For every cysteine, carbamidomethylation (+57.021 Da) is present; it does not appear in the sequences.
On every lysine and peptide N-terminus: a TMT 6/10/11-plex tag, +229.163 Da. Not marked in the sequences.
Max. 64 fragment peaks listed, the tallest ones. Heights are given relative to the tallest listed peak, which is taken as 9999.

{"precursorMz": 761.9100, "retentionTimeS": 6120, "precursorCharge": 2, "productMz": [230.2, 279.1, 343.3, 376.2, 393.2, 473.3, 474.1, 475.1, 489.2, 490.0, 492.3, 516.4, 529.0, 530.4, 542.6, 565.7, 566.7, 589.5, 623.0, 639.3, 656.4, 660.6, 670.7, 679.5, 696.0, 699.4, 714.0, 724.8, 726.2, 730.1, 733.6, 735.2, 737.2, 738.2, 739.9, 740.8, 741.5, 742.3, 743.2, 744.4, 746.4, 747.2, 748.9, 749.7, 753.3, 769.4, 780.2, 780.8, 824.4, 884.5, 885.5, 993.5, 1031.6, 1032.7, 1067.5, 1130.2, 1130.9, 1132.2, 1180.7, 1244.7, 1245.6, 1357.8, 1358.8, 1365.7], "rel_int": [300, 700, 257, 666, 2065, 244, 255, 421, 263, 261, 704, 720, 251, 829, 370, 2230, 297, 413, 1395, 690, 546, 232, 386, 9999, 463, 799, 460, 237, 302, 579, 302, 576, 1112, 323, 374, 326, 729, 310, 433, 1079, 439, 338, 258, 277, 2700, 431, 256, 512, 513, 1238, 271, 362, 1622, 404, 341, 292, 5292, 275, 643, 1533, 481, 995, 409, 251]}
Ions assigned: y2 at 279.1, b1 at 343.3, y3-NH3 at 376.2, y3 at 393.2, y4 at 492.3, b4 at 656.4, b5 at 769.4, b6 at 884.5, b6 M+1 at 885.5, b7 at 1031.6, b7 M+1 at 1032.7, b8 at 1130.9, y10 at 1180.7, b9 at 1244.7, b9 M+1 at 1245.6, b10 at 1357.8, b10 M+1 at 1358.8
Possible peptides:
1. IAQNLDFVNLM[Oxidation]: high
Mods: oxidation on M11 | Molecular formula: C65[13C]4H112N15[15N]O20S | Share of listed intensity explained: 34% | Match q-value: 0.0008 | Organism: Homo sapiens | Observed mass: 1521.805 Da | Cleavage: one end was not made by the enzyme

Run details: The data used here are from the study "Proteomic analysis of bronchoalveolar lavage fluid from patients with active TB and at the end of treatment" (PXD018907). The sample was obtained from Homo sapiens. Proteolysis: trypsin. Mass spectrometer Orbitrap Fusion Lumos, fragmentation CID. Low-resolution MS/MS; allow 0.5 m/z on fragment masses.